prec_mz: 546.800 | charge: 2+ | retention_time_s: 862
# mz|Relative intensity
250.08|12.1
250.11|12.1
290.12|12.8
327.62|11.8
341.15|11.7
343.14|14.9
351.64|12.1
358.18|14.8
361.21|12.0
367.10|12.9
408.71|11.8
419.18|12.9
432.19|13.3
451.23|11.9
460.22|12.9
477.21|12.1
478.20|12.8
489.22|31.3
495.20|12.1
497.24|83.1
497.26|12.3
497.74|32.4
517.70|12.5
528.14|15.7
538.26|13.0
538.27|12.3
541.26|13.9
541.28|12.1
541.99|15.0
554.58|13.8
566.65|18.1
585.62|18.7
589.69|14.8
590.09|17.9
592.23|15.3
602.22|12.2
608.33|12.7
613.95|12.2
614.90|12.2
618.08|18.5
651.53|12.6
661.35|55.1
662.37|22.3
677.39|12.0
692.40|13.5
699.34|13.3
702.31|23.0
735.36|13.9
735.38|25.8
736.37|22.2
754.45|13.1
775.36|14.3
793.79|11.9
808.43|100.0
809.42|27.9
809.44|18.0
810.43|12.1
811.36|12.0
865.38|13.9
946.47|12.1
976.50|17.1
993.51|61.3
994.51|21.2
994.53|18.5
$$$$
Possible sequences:
- VGQFFRPNK (98%)
Mods: none
Chemical formula: C51H77N15O12
Calculated mass: 1091.5876 Da
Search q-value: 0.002
Source protein: Ubiquinol-cytochrome-c reductase complex core protein I, mitochondrial (P43264)
Protein positions: 315-323
Assigned peaks:
808.43 → y6+
497.24 → y8++
993.51 → y8+
661.35 → y5+
809.42 → y6+ iso1
735.38 → b6+
662.37 → y5+ iso1
994.51 → y8+ iso1
976.50 → y8-NH3+
358.18 → y3+
432.19 → b4+
946.47 → b8+
341.15 → y3-NH3+

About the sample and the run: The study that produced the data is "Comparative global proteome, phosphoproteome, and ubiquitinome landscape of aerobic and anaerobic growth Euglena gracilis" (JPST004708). Species: Euglena gracilis. Conditions of this sample: strain: NIES-48; material: cells; treatment: anaerobic (sealed, dark, no shaking, 2 days); medium: nitrogen-free modified Cramer-Myers medium pH 3.5; extract: K-epsilon-GG ubiquitin remnant peptide enrichment; method: timsTOF HT, 60 min gradient, DDA. The protein sample was treated with trypsin for digestion. Fragment tolerance: 0.5 m/z.